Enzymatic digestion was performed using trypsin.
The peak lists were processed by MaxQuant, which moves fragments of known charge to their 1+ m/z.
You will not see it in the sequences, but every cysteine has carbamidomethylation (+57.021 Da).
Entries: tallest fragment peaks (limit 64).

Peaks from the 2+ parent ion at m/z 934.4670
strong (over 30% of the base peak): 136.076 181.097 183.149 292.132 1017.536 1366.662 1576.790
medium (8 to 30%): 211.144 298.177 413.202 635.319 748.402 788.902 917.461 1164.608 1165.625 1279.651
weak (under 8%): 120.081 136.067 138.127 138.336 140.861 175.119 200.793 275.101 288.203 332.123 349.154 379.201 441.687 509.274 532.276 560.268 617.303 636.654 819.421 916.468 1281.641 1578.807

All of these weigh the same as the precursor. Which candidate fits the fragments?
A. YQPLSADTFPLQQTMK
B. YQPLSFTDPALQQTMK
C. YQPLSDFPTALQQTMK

C, that is, YQPLSDFPTALQQTMK. Totals of matched b and y ions: 8 for A, 8 for B and 11 for C.

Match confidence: 0.99
Marked peaks: y9 1017.536, immonium Y 136.076, y14 1576.790, y12 1366.662, b2 292.132, internal PL-CO 183.149, internal PLSD 413.202, internal PL 211.144, y6 748.402, y10 1164.608, y5 635.319, internal PLS 298.177, y11 1279.651, y14(2+) 788.902, internal PLSDF 560.268, b2-NH3 275.101, y5-H2O 617.303, y3 379.201, y9(2+) 509.274, immonium F 120.081